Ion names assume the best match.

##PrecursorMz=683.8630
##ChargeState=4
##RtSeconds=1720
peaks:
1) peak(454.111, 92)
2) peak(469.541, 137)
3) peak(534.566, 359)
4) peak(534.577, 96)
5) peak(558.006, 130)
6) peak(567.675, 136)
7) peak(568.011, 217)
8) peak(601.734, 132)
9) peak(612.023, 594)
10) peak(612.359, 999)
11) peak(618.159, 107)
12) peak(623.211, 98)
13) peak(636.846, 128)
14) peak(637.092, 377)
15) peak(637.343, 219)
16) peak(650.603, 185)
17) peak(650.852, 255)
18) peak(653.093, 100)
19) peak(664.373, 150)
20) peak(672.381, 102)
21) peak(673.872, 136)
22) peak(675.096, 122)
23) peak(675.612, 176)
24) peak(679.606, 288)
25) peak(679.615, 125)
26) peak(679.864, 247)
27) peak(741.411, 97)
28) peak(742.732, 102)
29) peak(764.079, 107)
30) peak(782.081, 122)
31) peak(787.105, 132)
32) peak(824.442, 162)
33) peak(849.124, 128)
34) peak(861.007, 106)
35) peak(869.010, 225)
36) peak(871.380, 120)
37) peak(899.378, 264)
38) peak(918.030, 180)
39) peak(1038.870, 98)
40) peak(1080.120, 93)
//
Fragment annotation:
612.023 → y(16)^3
612.359 → y(16)^3 M+1
636.846 → y(21)^4
637.092 → y(21)^4 M+1
637.343 → y(21)^4 M+2
679.606 → prec-17^4
824.442 → b(21)^3
869.010 → y(15)^2
871.380 → a(7)
899.378 → b(7)
Top hit: STWHYSHPPLLERLQALKNAKQD (60%)
Precursor neutral mass: 2731.423 Da

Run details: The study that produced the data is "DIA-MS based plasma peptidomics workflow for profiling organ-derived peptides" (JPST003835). Taxonomy: Mus musculus. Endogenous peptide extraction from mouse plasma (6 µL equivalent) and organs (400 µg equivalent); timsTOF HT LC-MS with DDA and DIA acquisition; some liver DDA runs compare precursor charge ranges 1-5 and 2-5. Conditions of this sample: material: liver; extract: endogenous peptide extract. No protease was added before measurement. MS used: timsTOF HT.